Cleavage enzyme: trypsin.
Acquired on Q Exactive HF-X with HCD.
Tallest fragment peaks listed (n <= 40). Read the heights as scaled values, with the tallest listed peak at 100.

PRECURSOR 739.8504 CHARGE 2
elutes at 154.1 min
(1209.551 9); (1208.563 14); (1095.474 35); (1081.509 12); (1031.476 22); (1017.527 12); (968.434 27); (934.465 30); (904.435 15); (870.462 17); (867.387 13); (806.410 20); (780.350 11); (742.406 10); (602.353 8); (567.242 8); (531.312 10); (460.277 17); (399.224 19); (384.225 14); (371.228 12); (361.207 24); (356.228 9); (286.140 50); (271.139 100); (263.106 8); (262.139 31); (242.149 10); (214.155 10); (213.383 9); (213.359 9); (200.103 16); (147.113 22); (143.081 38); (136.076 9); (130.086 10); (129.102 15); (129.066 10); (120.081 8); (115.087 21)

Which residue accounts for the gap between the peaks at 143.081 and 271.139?
The difference is 128.058, which corresponds to glutamine (Q), residue mass 128.059.

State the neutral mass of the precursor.
1477.686 Da, calculated as (m/z − 1.00728) × 2.

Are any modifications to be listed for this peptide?
Yes, this peptide has carboxymethylation on C5 and oxidation on M9.

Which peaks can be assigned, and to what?
m/z 147.113: y1 +K
m/z 262.139: y2 +D
m/z 361.207: y3 +V
m/z 460.277: y4 +V
m/z 531.312: y5 +A
m/z 602.353: y6 +A
m/z 806.410: y8 +GM(+15.99)
m/z 934.465: y10 +GA
m/z 1095.474: y11 +C(+58.01)
m/z 1208.563: y12 +L
m/z 143.081: b2 +AA
m/z 271.139: b3 +Q
m/z 384.225: b4 +L
m/z 129.102: y1-H2O
m/z 130.086: y1-NH3
m/z 742.406: y8-CH4SO
m/z 870.462: y10-CH4SO
m/z 1031.476: y11-CH4SO
m/z 115.087: a2
m/z 356.228: a4
m/z 129.066: int GA
m/z 200.103: int AQ
m/z 214.155: int QL-CO
m/z 242.149: int QL

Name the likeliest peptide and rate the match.
1. AAQLC(+58.01)GAGM(+15.99)AAVVDK, probability 0.99